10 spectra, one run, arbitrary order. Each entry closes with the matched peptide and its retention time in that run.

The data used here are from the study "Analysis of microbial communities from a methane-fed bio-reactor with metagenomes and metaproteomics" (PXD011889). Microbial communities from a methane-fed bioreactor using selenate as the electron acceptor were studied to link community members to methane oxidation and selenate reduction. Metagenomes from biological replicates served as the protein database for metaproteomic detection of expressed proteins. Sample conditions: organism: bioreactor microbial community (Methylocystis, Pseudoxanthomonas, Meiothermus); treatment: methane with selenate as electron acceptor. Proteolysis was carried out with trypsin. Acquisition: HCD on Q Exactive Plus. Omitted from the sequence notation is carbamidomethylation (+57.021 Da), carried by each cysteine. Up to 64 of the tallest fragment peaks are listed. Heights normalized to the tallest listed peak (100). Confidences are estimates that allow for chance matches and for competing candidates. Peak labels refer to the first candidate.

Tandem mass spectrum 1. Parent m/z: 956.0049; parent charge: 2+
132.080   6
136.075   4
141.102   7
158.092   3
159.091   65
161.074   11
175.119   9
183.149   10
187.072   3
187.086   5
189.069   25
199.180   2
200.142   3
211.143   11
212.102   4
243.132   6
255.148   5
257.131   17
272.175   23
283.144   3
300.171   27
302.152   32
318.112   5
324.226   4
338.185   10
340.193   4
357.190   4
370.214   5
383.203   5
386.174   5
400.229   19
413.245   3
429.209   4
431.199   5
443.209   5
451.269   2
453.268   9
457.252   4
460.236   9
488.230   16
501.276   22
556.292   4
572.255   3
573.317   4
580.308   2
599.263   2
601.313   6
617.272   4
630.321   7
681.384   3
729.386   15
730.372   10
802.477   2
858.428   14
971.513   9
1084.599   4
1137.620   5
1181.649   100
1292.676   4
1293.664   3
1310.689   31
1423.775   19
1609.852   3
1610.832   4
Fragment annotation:
mz,ion
175.119,y1 +R
400.229,y4 +PAG
501.276,y5 +T
630.321,y6 +E
729.386,y7 +V
858.428,y8 +E
971.513,y9 +I
1084.599,y10 +L
1181.649,y11 +P
1310.689,y12 +E
1423.775,y13 +L
1609.852,y14 +W
189.069,b2 +GM
302.152,b3 +L
488.230,b4 +W
601.313,b5 +L
158.092,y1-NH3
383.203,y4-NH3
1292.676,y12-H2O
1293.664,y12-NH3
161.074,a2
460.236,a4
573.317,a5
183.149,internal-PL-CO
211.143,internal-PL
243.132,internal-LE
272.175,internal-LW-CO
300.171,internal-LW
324.226,internal-PLI
429.209,internal-WLE
453.268,internal-LEPL
681.384,internal-PLIEVE
159.091,immonium W
Candidate: GMLWLEPLIEVETPAGR
Confidence in the match: 99%
tR = 56.4 min

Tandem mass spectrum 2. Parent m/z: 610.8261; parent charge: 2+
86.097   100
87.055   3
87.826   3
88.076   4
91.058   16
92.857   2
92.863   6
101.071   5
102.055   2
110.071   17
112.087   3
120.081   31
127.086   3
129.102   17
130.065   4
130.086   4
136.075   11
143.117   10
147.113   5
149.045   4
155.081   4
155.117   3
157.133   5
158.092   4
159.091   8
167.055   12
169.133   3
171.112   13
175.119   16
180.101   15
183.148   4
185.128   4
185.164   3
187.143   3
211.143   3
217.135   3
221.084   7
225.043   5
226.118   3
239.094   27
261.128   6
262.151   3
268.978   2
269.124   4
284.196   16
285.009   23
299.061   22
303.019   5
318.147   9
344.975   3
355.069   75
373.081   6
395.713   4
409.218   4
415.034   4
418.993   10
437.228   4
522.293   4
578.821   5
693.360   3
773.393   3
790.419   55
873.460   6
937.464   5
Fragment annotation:
mz,ion
175.119,y1 +R
262.151,y2 +S
409.218,y3 +F
693.360,y6 +GNI
790.419,y7 +P
395.713,y7^2
171.112,b2 +IG
284.196,b3 +I
158.092,y1-NH3
773.393,y7-NH3
873.460,y8-CH4SO
143.117,a2
269.124,internal-PGN
318.147,internal-GIM[Oxidation]
86.097,immonium L/I
87.055,immonium N
112.087,immonium R-NH3
120.081,immonium F
Candidate: IGIM[Oxidation]PGNIFSR
Confidence in the match: 99%
tR = 39.2 min

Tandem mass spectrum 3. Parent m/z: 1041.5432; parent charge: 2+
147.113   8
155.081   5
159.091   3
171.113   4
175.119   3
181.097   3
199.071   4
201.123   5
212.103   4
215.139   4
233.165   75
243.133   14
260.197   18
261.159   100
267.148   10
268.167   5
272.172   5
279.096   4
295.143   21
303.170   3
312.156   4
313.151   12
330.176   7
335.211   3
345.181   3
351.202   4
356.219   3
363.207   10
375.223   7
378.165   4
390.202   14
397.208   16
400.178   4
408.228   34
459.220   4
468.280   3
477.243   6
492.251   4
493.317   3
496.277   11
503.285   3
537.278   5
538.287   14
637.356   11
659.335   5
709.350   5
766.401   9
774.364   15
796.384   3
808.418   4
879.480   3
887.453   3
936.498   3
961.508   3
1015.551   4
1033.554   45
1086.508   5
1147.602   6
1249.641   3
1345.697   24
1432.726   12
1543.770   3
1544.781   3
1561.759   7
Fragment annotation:
mz,ion
147.113,y1 +K
260.197,y2 +L
375.223,y3 +D
538.287,y4 +Y
637.356,y5 +V
766.401,y6 +E
879.480,y7 +L
936.498,y8 +G
1033.554,y9 +P
1147.602,y10 +N
1345.697,y12 +PT
1432.726,y13 +S
1561.759,y14 +E
261.159,b2 +LF
408.228,b3 +F
1015.551,y9-H2O
1543.770,y14-H2O
233.165,a2
155.081,internal-PG
171.113,internal-GL
212.103,internal-NP
215.139,internal-LE-CO
243.133,internal-LE
267.148,internal-FF-CO
268.167,internal-PGL
279.096,internal-YD
295.143,internal-FF
313.151,internal-PTN
378.165,internal-VYD
390.202,internal-FLE
397.208,internal-PGLE
496.277,internal-PGLEV
659.335,internal-PGLEVY
1544.781,y14-H2O+i
Candidate: LFFLESPTNPGLEVYDLK
Confidence in the match: 99%
tR = 53.3 min

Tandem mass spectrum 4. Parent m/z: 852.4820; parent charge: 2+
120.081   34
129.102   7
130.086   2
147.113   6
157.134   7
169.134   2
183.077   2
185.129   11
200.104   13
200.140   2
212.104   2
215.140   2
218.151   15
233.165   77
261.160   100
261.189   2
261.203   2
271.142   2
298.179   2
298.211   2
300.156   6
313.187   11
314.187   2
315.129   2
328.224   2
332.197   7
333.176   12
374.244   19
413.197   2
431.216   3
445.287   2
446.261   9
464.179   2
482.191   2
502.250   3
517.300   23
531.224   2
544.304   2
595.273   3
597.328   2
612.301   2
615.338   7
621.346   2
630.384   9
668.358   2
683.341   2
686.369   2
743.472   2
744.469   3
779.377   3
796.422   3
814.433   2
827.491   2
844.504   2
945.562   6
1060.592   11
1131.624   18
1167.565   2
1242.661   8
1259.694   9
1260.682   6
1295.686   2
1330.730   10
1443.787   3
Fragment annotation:
mz,ion
147.113,y1 +K
218.151,y2 +A
333.176,y3 +D
446.261,y4 +L
517.300,y5 +A
630.384,y6 +I
743.472,y7 +L
945.562,y9 +TT
1060.592,y10 +D
1131.624,y11 +A
1259.694,y12 +Q
1330.730,y13 +A
261.160,b2 +IF
374.244,b3 +L
445.287,b4 +A
129.102,y1-H2O
130.086,y1-NH3
200.140,y2-H2O
827.491,y8-NH3
1242.661,y12-NH3
621.346,y12-H2O^2
233.165,a2
157.134,internal-LA-CO
185.129,internal-LA
200.104,internal-AQ
215.140,internal-TL
271.142,internal-AQA
298.211,internal-LIA
300.156,internal-ALD
313.187,internal-LAQ
315.129,internal-QAD
328.224,internal-TLI
332.197,internal-FLA
431.216,internal-DTTL
120.081,immonium F
Candidate: IFLAQADTTLIALDAK
Confidence in the match: 99%
tR = 49.2 min

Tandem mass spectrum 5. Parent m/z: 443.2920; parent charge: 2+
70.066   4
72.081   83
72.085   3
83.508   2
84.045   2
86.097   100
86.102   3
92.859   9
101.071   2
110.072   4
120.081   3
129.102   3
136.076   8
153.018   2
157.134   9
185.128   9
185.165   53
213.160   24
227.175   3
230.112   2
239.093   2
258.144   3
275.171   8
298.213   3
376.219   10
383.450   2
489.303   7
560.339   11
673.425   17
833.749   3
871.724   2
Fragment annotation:
mz,ion
275.171,y2 +QK
376.219,y3 +T
489.303,y4 +L
560.339,y5 +A
673.425,y6 +L
213.160,b2 +VL
129.102,y1-H2O
258.144,y2-NH3
185.165,a2
157.134,internal-LA-CO
185.128,internal-LA
227.175,internal-LL
230.112,internal-TQ
298.213,internal-LLA
72.081,immonium V
84.045,immonium Q-NH3
86.097,immonium L/I
101.071,immonium Q
Candidate: VLLALTQK
Confidence in the match: 99%
tR = 29.4 min

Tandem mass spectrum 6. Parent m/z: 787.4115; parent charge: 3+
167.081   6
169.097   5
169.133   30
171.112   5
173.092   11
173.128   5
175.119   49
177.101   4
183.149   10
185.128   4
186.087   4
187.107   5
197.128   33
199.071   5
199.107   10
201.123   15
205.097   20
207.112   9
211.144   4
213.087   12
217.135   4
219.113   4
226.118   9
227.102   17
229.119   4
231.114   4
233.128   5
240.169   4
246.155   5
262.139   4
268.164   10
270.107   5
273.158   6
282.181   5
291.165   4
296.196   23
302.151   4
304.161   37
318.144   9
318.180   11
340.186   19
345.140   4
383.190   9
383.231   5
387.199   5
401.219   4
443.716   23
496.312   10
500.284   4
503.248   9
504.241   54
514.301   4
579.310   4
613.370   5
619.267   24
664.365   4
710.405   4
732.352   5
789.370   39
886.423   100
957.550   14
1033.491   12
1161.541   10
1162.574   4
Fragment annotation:
mz,ion
175.119,y1 +R
304.161,y2 +E
504.241,y4 +AE
619.267,y5 +D
732.352,y6 +I
789.370,y7 +G
886.423,y8 +P
443.716,y8^2
1033.491,y9 +F
1161.541,y11 +GA
205.097,b2 +FG
318.180,b3 +L
514.301,b5 +PV
613.370,b6 +V
177.101,a2
169.097,internal-VS-H2O
169.133,internal-PV-CO
171.112,internal-GL
173.092,internal-TA
173.128,internal-SL-CO
183.149,internal-LP-CO
187.107,internal-VS
197.128,internal-PV
201.123,internal-SL
211.144,internal-LP
219.113,internal-AF
229.119,internal-ID
268.164,internal-GLP
296.196,internal-PVV
302.151,internal-FPG
345.140,internal-DTAG
383.190,internal-PGID
496.312,internal-PVVSL
Candidate: FGLPVVSLVDTAGAFPGIDAEER
Confidence in the match: 99%
tR = 56.2 min

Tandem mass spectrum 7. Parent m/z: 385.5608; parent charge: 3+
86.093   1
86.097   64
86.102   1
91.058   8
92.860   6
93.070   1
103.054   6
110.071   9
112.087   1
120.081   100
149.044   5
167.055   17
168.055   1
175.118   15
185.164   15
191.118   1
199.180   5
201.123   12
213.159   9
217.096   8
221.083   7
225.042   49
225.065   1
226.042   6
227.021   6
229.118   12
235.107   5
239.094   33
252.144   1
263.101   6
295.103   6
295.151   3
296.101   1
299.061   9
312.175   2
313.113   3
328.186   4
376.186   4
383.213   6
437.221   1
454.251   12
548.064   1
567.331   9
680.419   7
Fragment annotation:
mz,ion
175.118,y1 +R
312.175,y2 +H
383.213,y3 +A
454.251,y4 +A
567.331,y5 +L
680.419,y6 +L
263.101,b2 +FD
376.186,b3 +L
295.151,y2-NH3
437.221,y4-NH3
235.107,a2
185.164,internal-LV-CO
201.123,internal-DL-CO
213.159,internal-LV
229.118,internal-DL
328.186,internal-DLV
86.097,immonium L/I
110.071,immonium H
112.087,immonium R-NH3
120.081,immonium F
Candidate: FDLVLLAAHR
Confidence in the match: 99%
tR = 42.1 min

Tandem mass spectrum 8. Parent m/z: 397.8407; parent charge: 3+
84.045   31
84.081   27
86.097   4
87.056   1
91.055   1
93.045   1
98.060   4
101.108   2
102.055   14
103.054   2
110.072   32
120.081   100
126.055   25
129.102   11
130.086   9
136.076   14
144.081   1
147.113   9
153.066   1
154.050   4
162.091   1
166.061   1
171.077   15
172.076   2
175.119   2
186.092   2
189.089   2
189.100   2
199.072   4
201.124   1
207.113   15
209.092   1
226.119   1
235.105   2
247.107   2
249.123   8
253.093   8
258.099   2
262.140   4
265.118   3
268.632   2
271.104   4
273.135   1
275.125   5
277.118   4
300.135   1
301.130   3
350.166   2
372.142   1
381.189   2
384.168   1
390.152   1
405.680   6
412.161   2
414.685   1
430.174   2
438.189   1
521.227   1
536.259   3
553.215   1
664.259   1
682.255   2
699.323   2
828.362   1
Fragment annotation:
mz,ion
147.113,y1 +K
262.140,y2 +D
536.259,y4 +HH
268.632,y4^2
699.323,y5 +Y
350.166,y5^2
828.362,y6 +E
414.685,y6^2
129.102,y1-H2O
130.086,y1-NH3
381.189,y3-H2O
405.680,y6-H2O^2
199.072,b2-H2O
102.055,a1
189.089,a2
249.123,internal-FE-CO
253.093,internal-HD
273.135,internal-YH-CO
275.125,internal-HH
277.118,internal-FE
301.130,internal-YH
390.152,internal-HHD
412.161,internal-EYH-H2O
430.174,internal-EYH
438.189,internal-YHH
553.215,internal-YHHD
84.045,immonium E-H2O
84.081,immonium K-NH3
101.108,immonium K
110.072,immonium H
120.081,immonium F
136.076,immonium Y
Candidate: ESFEYHHDK
Confidence in the match: 98%
tR = 9.7 min

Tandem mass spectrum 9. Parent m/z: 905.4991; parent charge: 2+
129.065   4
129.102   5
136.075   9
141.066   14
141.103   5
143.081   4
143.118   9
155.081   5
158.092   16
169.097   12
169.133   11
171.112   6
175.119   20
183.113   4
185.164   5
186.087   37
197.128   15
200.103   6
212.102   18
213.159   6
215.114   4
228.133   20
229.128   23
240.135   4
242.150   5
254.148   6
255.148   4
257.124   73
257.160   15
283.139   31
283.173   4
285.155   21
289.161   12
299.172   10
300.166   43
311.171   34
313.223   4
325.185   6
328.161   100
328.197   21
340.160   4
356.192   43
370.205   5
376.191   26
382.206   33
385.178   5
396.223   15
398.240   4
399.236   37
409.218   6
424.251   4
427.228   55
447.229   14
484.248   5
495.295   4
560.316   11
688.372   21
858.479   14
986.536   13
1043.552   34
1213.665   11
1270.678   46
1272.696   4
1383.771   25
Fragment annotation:
mz,ion
175.119,y1 +R
289.161,y3 +GG
376.191,y4 +S
447.229,y5 +A
560.316,y6 +L
688.372,y8 +GA
858.479,y10 +GI
986.536,y12 +GA
1043.552,y13 +G
1213.665,y15 +GL
1270.678,y16 +G
1383.771,y17 +I
143.081,b2 +AA
200.103,b3 +G
257.124,b4 +G
328.161,b5 +A
427.228,b6 +V
158.092,y1-NH3
215.114,y2-NH3
409.218,b6-H2O
229.128,a4
300.166,a5
399.236,a6
129.065,internal-AG
143.118,internal-AV-CO
171.112,internal-AV
185.164,internal-VI-CO
186.087,internal-AGG
213.159,internal-VI
228.133,internal-GAV
242.150,internal-AGI
285.155,internal-GGAV
299.172,internal-LGGA
Candidate: AAGGAVIGGLGGAGIGALASGGR
Confidence in the match: 99%
tR = 42.1 min

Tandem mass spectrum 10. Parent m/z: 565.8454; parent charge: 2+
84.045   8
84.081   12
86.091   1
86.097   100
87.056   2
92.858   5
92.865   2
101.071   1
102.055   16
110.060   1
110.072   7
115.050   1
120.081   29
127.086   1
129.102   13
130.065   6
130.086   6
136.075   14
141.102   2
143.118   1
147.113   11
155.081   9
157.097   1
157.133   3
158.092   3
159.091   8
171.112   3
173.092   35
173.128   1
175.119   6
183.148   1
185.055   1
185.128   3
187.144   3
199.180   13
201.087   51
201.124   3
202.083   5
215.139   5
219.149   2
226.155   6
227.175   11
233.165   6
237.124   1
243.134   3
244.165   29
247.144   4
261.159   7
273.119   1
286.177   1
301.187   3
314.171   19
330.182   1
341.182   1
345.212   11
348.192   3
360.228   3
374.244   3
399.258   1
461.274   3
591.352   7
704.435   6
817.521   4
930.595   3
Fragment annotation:
mz,ion
147.113,y1 +K
244.165,y2 +P
345.212,y3 +T
591.352,y5 +FV
704.435,y6 +I
817.521,y7 +L
930.595,y8 +L
201.087,b2 +AE
314.171,b3 +L
129.102,y1-H2O
130.086,y1-NH3
226.155,y2-H2O
173.092,a2
286.177,a3
173.128,internal-VT-CO
199.180,internal-LL-CO
201.124,internal-VT
215.139,internal-EL-CO
219.149,internal-FV-CO
227.175,internal-LL
233.165,internal-IF-CO
243.134,internal-EL
247.144,internal-FV
261.159,internal-IF
330.182,internal-FVT-H2O
348.192,internal-FVT
360.228,internal-IFV
374.244,internal-LIF
461.274,internal-IFVT
84.045,immonium E-H2O
84.081,immonium K-NH3
86.097,immonium L/I
102.055,immonium E
120.081,immonium F
Candidate: AELLIFVTPK
Confidence in the match: 99%
tR = 46.8 min